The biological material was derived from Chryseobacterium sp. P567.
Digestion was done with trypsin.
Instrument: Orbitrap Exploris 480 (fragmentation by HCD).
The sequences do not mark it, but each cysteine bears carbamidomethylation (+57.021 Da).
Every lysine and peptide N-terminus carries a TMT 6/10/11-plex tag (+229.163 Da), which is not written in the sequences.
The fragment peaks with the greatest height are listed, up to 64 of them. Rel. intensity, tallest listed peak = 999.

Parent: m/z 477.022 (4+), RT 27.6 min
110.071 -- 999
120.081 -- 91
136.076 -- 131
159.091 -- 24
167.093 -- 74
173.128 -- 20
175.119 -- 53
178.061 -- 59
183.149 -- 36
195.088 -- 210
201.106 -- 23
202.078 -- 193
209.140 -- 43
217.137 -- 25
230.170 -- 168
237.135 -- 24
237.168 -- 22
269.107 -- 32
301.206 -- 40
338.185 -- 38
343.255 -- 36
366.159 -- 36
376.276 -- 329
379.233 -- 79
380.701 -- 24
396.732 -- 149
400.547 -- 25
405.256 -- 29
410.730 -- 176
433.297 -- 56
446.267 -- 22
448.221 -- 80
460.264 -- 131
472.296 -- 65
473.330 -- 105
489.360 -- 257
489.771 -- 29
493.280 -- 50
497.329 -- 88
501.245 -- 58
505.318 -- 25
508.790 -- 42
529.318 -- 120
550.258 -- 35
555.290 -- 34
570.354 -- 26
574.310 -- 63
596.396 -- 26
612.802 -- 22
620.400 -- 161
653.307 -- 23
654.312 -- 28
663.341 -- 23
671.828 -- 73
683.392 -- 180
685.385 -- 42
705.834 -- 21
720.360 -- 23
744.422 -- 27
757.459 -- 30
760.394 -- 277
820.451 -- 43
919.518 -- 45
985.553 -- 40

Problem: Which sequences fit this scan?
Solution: APVVTVMGHVDHGK
Estimated confidence: 90%
Alternatives: none close

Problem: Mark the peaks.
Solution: 376.276 is y1+ +K; 433.297 is y2+ +G; 570.354 is y3+ +H; 685.385 is y4+ +D; 489.771 is y7++ +GHV; 555.290 is y8++ +M; 301.206 is b1+ +A; 497.329 is b3+ +PV; 596.396 is b4+ +V; 110.071 is Imm-H; 230.170 is intact tag

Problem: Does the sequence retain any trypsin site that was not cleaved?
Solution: None were missed.

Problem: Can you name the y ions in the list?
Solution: y1, y2, y3, y4, y7 and y8.